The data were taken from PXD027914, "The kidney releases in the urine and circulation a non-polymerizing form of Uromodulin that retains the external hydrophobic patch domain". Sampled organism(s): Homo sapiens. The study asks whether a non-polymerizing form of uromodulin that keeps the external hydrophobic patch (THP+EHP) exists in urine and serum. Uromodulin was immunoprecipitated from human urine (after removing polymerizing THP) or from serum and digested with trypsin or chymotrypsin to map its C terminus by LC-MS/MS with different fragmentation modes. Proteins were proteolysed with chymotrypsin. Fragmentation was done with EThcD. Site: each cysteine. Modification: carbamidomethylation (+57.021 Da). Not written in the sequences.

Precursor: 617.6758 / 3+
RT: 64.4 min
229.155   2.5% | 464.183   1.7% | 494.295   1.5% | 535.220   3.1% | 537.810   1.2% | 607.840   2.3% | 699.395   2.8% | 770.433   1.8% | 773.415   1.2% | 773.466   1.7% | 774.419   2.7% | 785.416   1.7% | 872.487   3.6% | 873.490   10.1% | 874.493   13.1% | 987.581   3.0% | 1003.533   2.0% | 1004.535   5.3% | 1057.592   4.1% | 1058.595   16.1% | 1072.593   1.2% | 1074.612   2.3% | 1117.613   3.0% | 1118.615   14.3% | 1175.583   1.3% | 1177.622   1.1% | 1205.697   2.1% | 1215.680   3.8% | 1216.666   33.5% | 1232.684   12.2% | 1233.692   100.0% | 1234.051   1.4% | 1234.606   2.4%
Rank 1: RLVEIAQVPKAHVDEF 40%
Annotation: 770.433 (b14-NH3++)